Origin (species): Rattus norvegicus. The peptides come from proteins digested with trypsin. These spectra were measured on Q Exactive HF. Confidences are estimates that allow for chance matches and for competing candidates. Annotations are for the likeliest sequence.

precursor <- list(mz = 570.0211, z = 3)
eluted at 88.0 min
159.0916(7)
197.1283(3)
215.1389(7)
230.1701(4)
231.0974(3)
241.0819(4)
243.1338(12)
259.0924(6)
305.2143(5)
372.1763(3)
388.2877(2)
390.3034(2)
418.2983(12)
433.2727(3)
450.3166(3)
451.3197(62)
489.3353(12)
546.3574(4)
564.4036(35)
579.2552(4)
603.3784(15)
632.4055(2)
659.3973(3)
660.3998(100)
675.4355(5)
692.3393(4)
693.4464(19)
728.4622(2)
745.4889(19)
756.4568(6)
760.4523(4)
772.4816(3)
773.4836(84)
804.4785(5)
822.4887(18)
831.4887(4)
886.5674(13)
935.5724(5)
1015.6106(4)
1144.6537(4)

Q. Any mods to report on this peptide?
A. Yes, the peptide carries a TMTpro tag on the N-terminus and a TMTpro tag on K10.

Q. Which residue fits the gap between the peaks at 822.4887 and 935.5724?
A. With a residue mass of 113.0841, leucine or isoleucine (L/I) matches the gap of 113.0837.

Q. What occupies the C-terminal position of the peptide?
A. Lysine, i.e. K.

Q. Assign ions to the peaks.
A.
* 451.3197 = y1
* 564.4036 = y2
* 693.4464 = y3
* 822.4887 = y4
* 935.5724 = y5
* 418.2983 = b1
* 489.3353 = b2
* 603.3784 = b3
* 660.3998 = b4
* 773.4836 = b5
* 886.5674 = b6
* 1015.6106 = b7
* 1144.6537 = b8
* 675.4355 = y3-18
* 804.4785 = y4-18
* 756.4568 = b5-17
* 390.3034 = a1
* 632.4055 = a4
* 745.4889 = a5
* 215.1389 = internal-LE-28
* 231.0974 = internal-EE-28
* 241.0819 = internal-EE-18
* 243.1338 = internal-LE
* 259.0924 = internal-EE
* 372.1763 = internal-LEE
* 305.2143 = tag ion

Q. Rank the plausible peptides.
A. [+304.2071]-LANGLLEELK[+304.2071] [almost certain]